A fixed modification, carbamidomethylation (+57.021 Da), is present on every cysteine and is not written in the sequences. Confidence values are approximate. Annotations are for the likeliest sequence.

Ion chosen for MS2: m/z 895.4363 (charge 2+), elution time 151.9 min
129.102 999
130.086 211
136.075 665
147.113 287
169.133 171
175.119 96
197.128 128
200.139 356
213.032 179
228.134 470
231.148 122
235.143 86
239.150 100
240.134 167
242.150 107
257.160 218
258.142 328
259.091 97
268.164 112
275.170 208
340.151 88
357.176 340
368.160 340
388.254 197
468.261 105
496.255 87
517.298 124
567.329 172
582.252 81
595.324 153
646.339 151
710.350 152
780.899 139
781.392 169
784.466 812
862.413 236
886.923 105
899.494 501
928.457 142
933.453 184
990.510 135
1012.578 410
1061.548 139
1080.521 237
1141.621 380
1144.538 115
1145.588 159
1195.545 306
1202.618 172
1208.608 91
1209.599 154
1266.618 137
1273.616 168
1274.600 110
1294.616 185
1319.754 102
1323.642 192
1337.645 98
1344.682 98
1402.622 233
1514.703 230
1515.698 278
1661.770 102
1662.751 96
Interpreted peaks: 129.102 [y1-H2O] | 130.086 [y1-NH3] | 136.075 [immonium Y] | 147.113 [y1] | 257.160 [y2-H2O] | 258.142 [y2-NH3] | 275.170 [y2] | 368.160 [int. FGY] | 388.254 [y3] | 468.261 [a4] | 496.255 [b4] | 517.298 [y4] | 567.329 [a5] | 595.324 [b5] | 646.339 [y5] | 710.350 [b6] | 862.413 [y7] | 886.923 [precursor-NH3²⁺] | 928.457 [b8] | 933.453 [y8] | 1080.521 [y9] | 1144.538 [b10] | 1195.545 [y10] | 1294.616 [y11] | 1402.622 [b12] | 1514.703 [y13] | 1515.698 [b13] | 1661.770 [y14]
Top candidate: KFGYVDFASEEELQK, probability 99%
Calculated mass: 1788.8570 Da | Bonds covered: 12 of 14 | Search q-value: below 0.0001 | Protein: Nucleolin (ncl, F1R6L6) | Organism: Danio rerio | Measured neutral mass: 1788.858 Da | Residues the ladder does not order: G3-Y4, S9-E10

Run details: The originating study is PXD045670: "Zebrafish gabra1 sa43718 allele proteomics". Organism: Danio rerio. The sample: material: whole brain homogenate. enzyme=trypsin. The instrument used was Q Exactive.